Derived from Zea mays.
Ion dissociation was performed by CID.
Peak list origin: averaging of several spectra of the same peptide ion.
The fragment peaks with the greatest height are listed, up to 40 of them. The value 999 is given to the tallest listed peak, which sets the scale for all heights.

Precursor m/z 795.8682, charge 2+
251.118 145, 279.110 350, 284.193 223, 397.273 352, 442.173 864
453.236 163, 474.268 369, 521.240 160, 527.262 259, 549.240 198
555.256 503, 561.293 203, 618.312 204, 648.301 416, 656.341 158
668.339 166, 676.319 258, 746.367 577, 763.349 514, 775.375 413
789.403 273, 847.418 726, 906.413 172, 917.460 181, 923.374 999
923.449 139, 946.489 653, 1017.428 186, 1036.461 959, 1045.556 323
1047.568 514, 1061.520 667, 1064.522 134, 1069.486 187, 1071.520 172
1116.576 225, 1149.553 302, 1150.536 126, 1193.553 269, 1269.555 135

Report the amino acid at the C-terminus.
Arginine (R)

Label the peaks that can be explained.
251.118 a2
279.110 b2
442.173 b3
527.262 a4
555.256 b4
561.293 y5
668.339 b5
676.319 y6
763.349 y7
923.374 y8
1036.461 y9
1149.553 y10

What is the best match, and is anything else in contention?
1) FMYIIC[Carbamidomethyl]SDTGDLR [confident]

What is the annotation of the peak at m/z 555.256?
For m/z 555.256, the assignment is b4: the first 4 residues (FMYI), charge 1+.

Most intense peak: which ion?
m/z 923.374: y8, the last 8 residues (CSDTGDLR), charge 1+.

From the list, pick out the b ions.
b2, b3, b4 and b5.

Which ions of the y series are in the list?
y5, y6, y7, y8, y9 and y10.